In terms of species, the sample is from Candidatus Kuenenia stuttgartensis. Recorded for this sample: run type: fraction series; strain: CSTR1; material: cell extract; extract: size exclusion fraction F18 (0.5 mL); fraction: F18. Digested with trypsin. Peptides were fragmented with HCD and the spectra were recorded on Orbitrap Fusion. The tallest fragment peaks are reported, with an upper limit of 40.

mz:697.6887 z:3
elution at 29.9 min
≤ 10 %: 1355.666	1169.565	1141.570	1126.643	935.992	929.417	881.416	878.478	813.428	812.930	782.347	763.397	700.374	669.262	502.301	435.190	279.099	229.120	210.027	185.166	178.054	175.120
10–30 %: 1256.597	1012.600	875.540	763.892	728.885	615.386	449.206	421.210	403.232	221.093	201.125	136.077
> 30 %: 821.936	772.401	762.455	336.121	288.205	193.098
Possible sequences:
1. GYDIVSGGTDNHLFLVDLR [firm]
Mods: none
Calculated monoisotopic mass: 2090.0433 Da
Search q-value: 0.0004
Taxon: Kuenenia stuttgartiensis
Residues the ladder does not order: G1-Y2, G8-D10
Annotation:
ion	m/z
imm Y	136.08
y1	175.12
a2	193.10
DI-CO internal	201.13
b2	221.09
DI internal	229.12
YD internal	279.10
y2	288.21
b3	336.12
y3	403.23
a4	421.21
b4	449.21
y4	502.30
y5	615.39
y12^2	700.37
y13^2	728.89
y6	762.46
y14-H2O^2	763.40
y14-NH3^2	763.89
y14^2	772.40
y15-H2O^2	812.93
y15-NH3^2	813.43
y15^2	821.94
y7	875.54
y16^2	878.48
y17^2	935.99
y8	1012.60
y9	1126.64